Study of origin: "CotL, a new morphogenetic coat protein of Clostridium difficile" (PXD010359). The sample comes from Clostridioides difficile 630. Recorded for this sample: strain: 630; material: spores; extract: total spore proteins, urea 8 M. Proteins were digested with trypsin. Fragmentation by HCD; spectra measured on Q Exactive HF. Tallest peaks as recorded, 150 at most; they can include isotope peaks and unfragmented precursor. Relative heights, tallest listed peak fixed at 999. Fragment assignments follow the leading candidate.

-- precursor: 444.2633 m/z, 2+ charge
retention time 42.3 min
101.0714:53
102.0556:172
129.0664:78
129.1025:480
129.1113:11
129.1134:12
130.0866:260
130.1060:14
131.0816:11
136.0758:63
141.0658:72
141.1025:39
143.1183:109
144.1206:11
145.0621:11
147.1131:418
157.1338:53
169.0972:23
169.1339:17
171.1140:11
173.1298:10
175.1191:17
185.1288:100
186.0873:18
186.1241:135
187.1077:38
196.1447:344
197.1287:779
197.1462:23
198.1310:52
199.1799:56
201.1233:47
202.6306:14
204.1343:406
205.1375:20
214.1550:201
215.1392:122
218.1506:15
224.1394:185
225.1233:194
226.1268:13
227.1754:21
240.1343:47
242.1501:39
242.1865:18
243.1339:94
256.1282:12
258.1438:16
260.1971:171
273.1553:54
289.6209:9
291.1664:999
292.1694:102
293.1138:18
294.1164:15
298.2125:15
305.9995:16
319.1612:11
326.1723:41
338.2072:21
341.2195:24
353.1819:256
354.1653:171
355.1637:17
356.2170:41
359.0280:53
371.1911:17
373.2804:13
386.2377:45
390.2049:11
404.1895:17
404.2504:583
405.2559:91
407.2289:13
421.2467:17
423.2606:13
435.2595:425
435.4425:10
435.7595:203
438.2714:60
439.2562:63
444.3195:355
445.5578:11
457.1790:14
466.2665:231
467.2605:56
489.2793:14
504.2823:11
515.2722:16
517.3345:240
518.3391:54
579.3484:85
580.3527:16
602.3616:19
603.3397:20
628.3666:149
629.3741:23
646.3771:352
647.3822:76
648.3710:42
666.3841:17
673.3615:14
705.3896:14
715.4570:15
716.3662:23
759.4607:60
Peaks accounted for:
y1	147.1131
y2	204.1343
y3	291.1664
y4	404.2504
y4^2+	202.6306
y5	517.3345
y6	646.3771
y7	759.4607
b2	242.1501
b3	371.1911
y1-H2O	129.1025
y1-NH3	130.0866
y2-H2O	186.1241
y2-NH3	187.1077
y3-H2O	273.1553
y4-H2O	386.2377
y6-H2O	628.3666
b2-H2O	224.1394
b2-NH3	225.1233
b3-H2O	353.1819
b3-NH3	354.1653
b4-H2O	466.2665
b5-H2O	579.3484
b6-H2O	666.3841
a1	101.0714
a2	214.1550
precursor-H2O^2+	435.2595
internal SG	145.0621
internal IS-CO	173.1298
internal II-CO	199.1799
internal IS	201.1233
internal LE-CO	215.1392
internal II	227.1754
internal ISG-H2O	240.1343
internal LE	243.1339
internal ISG	258.1438
internal LEI-H2O	338.2072
internal LEI	356.2170
immonium E	102.0556
y2 M+1	205.1375
b2-NH3 M+1	226.1268
y3 M+1	292.1694
y4 M+1	405.2559
precursor-H2O^2+ M+1	435.7595
y5 M+1	518.3391
b5-H2O M+1	580.3527
y6-H2O M+1	629.3741
y6 M+1	647.3822
First choice: QLEIISGK (prob. 99%)
Molecular formula: C39H70N10O13 | Monoisotopic mass: 886.5124 Da | Bond coverage: 7 of 7 | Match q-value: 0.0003 | Neutral mass: 886.512 Da | Residues whose order the peaks leave open: none